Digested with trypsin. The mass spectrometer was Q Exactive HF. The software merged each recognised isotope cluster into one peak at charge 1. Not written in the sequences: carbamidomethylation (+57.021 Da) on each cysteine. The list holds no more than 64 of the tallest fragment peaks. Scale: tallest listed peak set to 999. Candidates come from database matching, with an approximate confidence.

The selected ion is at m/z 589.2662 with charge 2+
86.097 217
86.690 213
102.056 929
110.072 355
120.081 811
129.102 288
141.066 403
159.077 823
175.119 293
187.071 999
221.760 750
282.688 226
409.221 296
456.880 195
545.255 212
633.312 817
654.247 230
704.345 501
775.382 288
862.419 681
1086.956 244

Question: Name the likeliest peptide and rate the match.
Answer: ADESAASHFSR
Certainty: 0.99

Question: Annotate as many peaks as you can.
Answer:
immonium E	102.056
immonium H	110.072
immonium F	120.081
a2	159.077
y1	175.119
b2	187.071
y3	409.221
y5	633.312
y6	704.345
y7	775.382
y8	862.419

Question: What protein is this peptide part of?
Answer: Uncharacterized protein (SMACR_08935, A0A8S8ZPW9), residues 539 to 549.